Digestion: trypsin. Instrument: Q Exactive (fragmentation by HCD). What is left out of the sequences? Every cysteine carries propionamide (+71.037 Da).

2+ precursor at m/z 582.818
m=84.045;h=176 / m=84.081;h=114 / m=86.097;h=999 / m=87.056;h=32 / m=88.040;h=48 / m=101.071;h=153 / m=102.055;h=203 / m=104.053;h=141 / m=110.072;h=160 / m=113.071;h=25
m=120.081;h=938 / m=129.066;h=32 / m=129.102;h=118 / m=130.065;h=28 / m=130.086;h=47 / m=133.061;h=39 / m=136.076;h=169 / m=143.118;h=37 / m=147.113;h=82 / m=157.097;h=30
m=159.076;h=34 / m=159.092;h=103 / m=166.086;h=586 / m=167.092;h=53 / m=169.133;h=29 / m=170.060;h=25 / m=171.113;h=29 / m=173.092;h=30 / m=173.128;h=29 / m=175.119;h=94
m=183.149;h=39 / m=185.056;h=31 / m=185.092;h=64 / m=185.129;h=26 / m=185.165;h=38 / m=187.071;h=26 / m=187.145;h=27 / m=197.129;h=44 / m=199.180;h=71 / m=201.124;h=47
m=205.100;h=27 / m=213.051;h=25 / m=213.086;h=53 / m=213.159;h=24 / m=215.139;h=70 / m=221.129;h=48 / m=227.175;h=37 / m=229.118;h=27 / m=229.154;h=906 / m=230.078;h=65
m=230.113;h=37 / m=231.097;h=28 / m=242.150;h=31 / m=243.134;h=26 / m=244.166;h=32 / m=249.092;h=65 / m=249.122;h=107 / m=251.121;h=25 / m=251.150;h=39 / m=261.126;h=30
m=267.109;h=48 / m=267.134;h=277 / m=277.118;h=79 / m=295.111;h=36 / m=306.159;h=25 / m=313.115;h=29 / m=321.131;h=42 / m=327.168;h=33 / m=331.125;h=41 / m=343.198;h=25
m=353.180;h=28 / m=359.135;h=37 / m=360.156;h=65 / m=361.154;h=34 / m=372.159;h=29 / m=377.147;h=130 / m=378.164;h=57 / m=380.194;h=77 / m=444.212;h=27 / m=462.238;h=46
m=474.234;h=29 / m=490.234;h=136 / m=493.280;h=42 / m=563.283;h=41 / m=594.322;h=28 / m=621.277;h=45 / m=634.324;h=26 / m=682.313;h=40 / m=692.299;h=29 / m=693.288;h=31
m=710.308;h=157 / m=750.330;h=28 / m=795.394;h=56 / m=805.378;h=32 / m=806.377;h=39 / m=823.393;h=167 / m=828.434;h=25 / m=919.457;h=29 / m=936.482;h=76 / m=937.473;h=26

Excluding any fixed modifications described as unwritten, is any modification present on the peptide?
Negative.

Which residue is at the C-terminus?
Leucine or isoleucine (L/I).

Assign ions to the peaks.
229.154 y2 +PL; 230.078 b2 +DN; 331.125 b3 +T; 444.212 b4 +I; 710.308 b6 +EH; 823.393 b7 +L; 936.482 b8 +L; 213.051 b2-NH3; 313.115 b3-H2O; 692.299 b6-H2O; 693.288 b6-NH3; 805.378 b7-H2O; 806.377 b7-NH3; 919.457 b8-NH3; 88.040 a1; 682.313 a6; 795.394 a7; 380.194 internal IEH; 493.280 internal IEHL; 84.045 immonium E-H2O; 86.097 immonium L/I; 87.056 immonium N; 102.055 immonium E; 110.072 immonium H

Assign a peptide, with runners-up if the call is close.
DNTIEHLLPL, 0.98

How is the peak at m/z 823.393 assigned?
The peak at m/z 823.393 belongs to b7, i.e. the first 7 residues (DNTIEHL), charge 1+.

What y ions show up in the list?
y2.

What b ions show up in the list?
b2, b3, b4, b6, b7 and b8.

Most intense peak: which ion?
m/z 86.097 = immonium L/I; the immonium ion of leucine or isoleucine.